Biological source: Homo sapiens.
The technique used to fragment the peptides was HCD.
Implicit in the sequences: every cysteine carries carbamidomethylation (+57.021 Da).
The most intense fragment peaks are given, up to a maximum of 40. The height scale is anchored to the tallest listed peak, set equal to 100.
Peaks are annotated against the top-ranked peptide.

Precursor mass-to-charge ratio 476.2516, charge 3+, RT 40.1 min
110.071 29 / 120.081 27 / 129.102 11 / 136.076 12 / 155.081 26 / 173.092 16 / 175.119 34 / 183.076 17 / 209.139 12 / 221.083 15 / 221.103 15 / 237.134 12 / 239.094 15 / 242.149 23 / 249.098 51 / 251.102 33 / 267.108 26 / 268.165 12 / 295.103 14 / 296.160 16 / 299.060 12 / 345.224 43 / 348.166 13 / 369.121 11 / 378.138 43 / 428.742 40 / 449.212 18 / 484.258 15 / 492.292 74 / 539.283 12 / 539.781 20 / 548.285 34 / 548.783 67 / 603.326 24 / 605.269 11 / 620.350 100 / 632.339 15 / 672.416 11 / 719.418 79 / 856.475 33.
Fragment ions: 175.119: y(1); 345.224: y(3); 492.292: y(4); 620.350: y(5); 719.418: y(6); 856.475: y(7); 428.742: y(7)²⁺; 603.326: y(5)-NH3; 484.258: y(8)-H2O²⁺; 548.285: y(9)-H2O²⁺; 548.783: y(9)-NH3²⁺; 183.076: b(2)-H2O; 296.160: b(3)-H2O; 173.092: a(2); 209.139: int. HV-CO; 237.134: int. HV; 242.149: int. LQ; 249.098: int. EH-H2O; 267.108: int. EH; 110.071: imm(H); 120.081: imm(F)
Top hit: EALQEHVQFGIR, 0.99
Mods: none
Share of listed intensity explained: 71%
Bonds covered: 6 of 11
Precursor neutral mass: 1425.733 Da
Order not fixed by the main ion series: E1-E5, G10-I11